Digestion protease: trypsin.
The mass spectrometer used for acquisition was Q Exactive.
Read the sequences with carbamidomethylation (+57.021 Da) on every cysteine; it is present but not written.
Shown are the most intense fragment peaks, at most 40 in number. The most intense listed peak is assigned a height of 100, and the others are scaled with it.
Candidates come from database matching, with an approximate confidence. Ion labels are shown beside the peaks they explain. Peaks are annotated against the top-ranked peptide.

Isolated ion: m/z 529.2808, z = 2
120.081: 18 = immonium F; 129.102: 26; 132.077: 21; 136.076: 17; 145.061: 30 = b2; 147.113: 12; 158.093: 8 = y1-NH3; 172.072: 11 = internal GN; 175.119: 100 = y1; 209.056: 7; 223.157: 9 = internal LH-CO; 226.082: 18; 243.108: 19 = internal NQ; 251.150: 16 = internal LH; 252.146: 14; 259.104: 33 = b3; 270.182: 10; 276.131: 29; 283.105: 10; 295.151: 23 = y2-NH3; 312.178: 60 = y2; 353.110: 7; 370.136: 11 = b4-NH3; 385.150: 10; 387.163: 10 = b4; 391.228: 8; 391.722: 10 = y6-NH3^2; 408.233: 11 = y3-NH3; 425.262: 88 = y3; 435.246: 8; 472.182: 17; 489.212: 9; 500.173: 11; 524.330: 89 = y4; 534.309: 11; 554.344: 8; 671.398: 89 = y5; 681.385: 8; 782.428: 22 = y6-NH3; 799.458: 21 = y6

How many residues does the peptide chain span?
The peptide is 9 residues long.

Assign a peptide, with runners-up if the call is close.
SGNQFVLHR
How sure: almost certain, 99%